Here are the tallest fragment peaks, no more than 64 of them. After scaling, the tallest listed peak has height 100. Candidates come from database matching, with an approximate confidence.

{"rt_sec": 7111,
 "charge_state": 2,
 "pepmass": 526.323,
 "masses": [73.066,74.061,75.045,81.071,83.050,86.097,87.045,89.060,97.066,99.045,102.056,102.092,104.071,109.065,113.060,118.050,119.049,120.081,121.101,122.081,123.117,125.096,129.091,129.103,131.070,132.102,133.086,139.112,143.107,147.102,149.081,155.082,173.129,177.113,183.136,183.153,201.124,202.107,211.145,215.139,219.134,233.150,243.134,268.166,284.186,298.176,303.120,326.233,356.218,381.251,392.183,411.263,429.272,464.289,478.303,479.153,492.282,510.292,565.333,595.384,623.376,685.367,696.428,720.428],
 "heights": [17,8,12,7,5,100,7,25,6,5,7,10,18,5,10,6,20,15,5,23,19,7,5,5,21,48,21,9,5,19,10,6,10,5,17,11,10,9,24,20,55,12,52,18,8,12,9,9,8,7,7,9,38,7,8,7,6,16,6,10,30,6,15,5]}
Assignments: 132.102 y1, 219.134 y2, 429.272 y4, 696.428 y7, 243.134 b2, 356.218 b3, 510.292 b5, 623.376 b6, 720.428 b7, 201.124 y2-H2O, 411.263 y4-H2O, 492.282 b5-H2O, 215.139 a2, 595.384 a6, 155.082 internal PG, 211.145 internal LP, 268.166 internal LPG, 298.176 internal PLS, 381.251 internal LPGL, 478.303 internal PGLPL, 565.333 internal PGLPLS, 86.097 Imm-L/I, 102.056 Imm-E
What it could be:
  LELPGLPLSL | 99%
Mods: none; Elemental formula: C50H86N10O14; Intensity explained: 54%; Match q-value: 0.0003; Source protein: Serine/threonine-protein kinase WNK1 (WNK1, Q9H4A3); Organism: Homo sapiens; Residues the ladder does not order: L1-E2, P4-G5

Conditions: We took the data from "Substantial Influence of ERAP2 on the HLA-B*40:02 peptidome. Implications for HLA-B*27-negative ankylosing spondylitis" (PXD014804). The sample is from Homo sapiens. Sample preparation did not include digestion with a protease. Instrument: Q Exactive, HCD.